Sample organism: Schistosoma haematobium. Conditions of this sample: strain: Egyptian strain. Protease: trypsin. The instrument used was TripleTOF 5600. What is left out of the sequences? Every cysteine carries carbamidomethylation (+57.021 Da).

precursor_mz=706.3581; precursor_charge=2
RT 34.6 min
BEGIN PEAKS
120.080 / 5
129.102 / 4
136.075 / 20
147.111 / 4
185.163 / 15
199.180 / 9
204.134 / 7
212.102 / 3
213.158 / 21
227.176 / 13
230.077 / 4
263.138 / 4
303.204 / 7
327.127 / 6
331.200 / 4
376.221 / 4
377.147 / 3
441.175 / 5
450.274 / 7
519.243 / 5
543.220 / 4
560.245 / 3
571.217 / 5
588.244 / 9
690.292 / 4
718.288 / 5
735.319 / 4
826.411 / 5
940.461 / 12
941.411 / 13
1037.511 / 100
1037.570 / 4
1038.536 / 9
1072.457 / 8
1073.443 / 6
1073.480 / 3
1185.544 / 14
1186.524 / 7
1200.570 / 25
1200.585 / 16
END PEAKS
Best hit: ILLMDCNLEYK (90%)
PTMs: only the fixed ones; Backbone bonds with an ion: 4 of 10; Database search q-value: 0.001; Observed mass: 1410.702 Da; Residues whose order the peaks leave open: D5-Y10
Interpreted peaks:
y1 +K	147.111
y7	941.411
y8 +M	1072.457
y9 +L	1185.544
b2 +IL	227.176
y1-H2O	129.102
a2	199.180
immonium Y	136.075
Likely also present: VLYPNDNFFVGK (2+, m/z 706.86): y2 204.134, y3 303.204, y4 450.274, y7 826.411, y8 940.461, y9 1037.511, y10 1200.585